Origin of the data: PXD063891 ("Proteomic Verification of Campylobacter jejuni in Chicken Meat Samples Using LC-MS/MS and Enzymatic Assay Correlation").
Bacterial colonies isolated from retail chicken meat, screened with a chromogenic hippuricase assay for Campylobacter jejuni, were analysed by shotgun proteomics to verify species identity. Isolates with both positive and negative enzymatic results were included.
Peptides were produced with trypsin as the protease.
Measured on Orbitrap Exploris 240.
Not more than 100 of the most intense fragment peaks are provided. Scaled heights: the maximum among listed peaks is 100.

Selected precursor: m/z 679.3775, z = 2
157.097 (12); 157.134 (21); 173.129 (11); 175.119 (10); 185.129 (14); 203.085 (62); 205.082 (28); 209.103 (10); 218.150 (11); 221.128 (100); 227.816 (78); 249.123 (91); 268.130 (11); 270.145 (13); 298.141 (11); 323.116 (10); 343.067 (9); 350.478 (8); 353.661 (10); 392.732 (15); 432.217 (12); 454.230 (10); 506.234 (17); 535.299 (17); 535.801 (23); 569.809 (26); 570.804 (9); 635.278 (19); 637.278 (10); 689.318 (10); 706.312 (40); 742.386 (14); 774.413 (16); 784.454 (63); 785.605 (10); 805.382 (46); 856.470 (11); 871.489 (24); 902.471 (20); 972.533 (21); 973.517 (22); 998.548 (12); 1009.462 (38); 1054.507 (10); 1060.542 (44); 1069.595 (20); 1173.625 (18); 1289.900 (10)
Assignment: AILSAQTQIEQR (99%)
Mods: none
Calculated mass: 1356.7361 Da
Bond coverage: 7 of 11
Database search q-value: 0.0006
Peak labels:
- y1 +R, 175.119
- y3 +EQ, 432.217
- y6 +TQI, 774.413
- y7 +Q, 902.471
- y8 +A, 973.517
- y9 +S, 1060.542
- y10 +L, 1173.625
- b2 +AI, 185.129
- a2, 157.134